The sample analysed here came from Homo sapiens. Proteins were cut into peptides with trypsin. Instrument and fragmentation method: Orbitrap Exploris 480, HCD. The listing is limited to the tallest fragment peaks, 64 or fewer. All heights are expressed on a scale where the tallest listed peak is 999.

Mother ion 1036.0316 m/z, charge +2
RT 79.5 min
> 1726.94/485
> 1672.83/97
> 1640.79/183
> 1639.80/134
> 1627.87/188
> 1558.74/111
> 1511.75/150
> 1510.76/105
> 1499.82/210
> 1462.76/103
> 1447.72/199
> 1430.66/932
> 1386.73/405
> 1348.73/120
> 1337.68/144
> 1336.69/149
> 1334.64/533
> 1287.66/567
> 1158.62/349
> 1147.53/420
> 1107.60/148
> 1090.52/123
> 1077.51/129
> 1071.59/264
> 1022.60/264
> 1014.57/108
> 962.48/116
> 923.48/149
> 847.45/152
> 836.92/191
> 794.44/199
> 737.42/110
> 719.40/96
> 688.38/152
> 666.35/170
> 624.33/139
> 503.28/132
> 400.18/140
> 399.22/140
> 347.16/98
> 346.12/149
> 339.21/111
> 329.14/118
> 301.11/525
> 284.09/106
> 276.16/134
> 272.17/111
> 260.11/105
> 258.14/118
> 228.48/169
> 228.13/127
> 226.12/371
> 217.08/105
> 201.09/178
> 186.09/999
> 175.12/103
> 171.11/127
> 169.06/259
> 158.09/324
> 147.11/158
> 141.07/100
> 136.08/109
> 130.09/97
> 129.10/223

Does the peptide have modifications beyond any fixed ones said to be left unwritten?
None.

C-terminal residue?
K = lysine.

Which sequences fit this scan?
LGLDPQIGSLDDGAGDLSLSK
ID confidence: very high, 99%

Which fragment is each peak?
129.10 = y1-H2O, 130.09 = y1-NH3, 147.11 = y1, 171.11 = b2, 399.22 = b4, 624.33 = b6, 719.40 = y7, 737.42 = b7, 794.44 = b8, 836.92 = y17^2, 847.45 = y9, 962.48 = y10, 1077.51 = y11, 1334.64 = y14, 1447.72 = y15, 1558.74 = y16-NH3, 1672.83 = y17

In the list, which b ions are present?
b2, b4, b6, b7 and b8.

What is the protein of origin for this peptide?
Zinc finger protein PLAG1 (PLAG1, Q6DJT9), residues 382 to 402.

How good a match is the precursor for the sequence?
The calculated value is m/z 1036.0313, and the resulting error is +0.3 ppm.